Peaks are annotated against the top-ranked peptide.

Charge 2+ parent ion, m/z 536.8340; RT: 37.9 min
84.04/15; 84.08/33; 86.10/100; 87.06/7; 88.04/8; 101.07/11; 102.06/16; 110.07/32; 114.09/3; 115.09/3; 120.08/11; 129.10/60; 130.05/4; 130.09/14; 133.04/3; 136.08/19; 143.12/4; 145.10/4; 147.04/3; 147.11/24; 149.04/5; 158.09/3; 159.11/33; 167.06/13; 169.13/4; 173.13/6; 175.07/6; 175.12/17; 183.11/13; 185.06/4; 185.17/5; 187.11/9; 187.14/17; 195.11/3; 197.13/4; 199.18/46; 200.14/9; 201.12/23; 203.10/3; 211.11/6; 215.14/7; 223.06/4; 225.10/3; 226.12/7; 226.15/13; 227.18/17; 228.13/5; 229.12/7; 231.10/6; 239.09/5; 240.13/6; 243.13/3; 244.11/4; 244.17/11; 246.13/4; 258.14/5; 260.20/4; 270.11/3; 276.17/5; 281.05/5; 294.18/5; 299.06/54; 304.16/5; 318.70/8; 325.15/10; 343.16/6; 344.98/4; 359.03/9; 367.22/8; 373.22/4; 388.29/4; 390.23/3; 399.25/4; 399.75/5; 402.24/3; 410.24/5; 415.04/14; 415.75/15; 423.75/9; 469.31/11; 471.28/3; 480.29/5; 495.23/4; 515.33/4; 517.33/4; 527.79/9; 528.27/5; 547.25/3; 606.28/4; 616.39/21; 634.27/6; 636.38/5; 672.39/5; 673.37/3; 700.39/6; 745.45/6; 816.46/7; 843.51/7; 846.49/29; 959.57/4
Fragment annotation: 147.11 -> y1; 260.20 -> y2; 388.29 -> y3; 517.33 -> y4; 745.45 -> y6; 373.22 -> y6++; 846.49 -> y7; 423.75 -> y7++; 959.57 -> y8; 480.29 -> y8++; 227.18 -> b2; 129.10 -> y1-H2O; 130.09 -> y1-NH3; 471.28 -> y8-H2O++; 199.18 -> a2; 84.04 -> immonium E-H2O; 84.08 -> immonium K-NH3; 86.10 -> immonium L/I; 102.06 -> immonium E
Top hit: LLTEVEKLK
Estimated probability: 99%
Mods: none | Formula: C49H89N11O15 | Calculated mass: 1071.6540 Da | Mass error: -0.5 ppm | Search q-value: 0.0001 | Measured neutral mass: 1071.653 Da

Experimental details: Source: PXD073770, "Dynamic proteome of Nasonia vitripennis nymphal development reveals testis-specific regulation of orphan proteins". Species of origin: Nasonia vitripennis. The sample was digested using trypsin. Spectra from Q Exactive HF.